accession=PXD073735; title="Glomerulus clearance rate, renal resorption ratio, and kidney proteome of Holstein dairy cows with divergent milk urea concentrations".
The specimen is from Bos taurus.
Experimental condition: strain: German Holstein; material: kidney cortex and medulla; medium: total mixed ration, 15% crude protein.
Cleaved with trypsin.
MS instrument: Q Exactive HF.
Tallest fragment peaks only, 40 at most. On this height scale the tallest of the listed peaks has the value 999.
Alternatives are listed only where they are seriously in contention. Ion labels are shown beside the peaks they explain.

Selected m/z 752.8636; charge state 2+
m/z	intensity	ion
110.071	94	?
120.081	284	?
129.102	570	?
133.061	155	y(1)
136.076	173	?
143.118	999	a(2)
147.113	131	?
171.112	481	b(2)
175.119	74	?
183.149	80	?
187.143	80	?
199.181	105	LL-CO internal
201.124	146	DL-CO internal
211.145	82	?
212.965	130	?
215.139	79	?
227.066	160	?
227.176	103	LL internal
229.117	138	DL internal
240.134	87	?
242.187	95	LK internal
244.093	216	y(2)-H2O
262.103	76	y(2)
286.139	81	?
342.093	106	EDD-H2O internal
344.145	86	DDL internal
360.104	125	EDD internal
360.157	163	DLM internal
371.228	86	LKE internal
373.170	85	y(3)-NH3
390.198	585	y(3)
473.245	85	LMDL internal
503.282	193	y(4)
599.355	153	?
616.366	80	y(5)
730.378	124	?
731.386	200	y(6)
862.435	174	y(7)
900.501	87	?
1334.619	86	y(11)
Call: GIEDDLMDLLKEN (confidence 99%)
Molecular formula: C63H105N15O25S | Theoretical neutral mass: 1503.7127 Da | Precursor mass error: -0.0 ppm | Matched intensity: 65% | Bonds covered: 8 of 12 | Protein: Serine/threonine-protein phosphatase CPPED1 (CPPED1, Q58DC0) | Position in protein: 301-313 | Organism: Bos taurus | Neutral mass: 1503.713 Da